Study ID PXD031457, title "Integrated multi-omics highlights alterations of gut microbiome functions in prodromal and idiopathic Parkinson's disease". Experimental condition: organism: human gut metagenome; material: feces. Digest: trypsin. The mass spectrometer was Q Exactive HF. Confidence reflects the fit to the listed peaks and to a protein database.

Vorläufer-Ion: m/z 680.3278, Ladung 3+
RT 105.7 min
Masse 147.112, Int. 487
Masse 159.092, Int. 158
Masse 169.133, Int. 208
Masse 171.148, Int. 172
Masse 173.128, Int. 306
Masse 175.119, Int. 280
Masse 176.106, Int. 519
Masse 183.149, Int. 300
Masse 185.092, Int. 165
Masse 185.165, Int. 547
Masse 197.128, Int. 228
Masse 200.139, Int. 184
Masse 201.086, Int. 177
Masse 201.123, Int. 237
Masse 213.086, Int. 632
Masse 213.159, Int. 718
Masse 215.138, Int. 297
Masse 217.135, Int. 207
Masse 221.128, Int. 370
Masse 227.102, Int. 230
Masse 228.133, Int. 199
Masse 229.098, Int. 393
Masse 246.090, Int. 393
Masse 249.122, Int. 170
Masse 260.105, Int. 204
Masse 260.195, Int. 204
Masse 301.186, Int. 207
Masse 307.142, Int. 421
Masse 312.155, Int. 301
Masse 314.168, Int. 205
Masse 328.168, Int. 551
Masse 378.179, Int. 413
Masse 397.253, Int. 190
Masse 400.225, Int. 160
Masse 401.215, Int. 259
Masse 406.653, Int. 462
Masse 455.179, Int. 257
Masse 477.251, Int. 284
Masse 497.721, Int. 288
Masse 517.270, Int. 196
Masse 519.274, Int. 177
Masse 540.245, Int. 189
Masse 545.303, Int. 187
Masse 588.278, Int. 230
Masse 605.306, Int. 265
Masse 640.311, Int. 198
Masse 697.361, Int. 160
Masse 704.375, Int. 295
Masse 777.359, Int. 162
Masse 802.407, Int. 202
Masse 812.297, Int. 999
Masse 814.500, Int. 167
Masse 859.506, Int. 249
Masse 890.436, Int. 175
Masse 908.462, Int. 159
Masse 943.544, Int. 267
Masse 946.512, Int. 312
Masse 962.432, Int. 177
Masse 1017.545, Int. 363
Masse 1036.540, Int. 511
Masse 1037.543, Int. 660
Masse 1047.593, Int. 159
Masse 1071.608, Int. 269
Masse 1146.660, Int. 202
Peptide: VC(cam)EGHDNPIAELVQVAC(cam)K [99%]
Modifications: carbamidomethylation on C2 and carbamidomethylation on C17; Molecular formula: C85H139N25O29S2; Error: +0.2 ppm; Cleavages seen: 10 of 17; Measured neutral mass: 2037.962 Da; Residues whose order the peaks leave open: V1-C2, E3-N7, A10-L12
Peak annotations: 147.112 is y1, 260.105 is b2, 307.142 is y2, 314.168 is int. IAE, 378.179 is y3, 406.653 is b7^2+, 455.179 is b8^2+, 477.251 is y4, 588.278 is y5-NH3, 605.306 is y5, 704.375 is y6, 812.297 is b7, 890.436 is y16^2+, 1017.545 is y9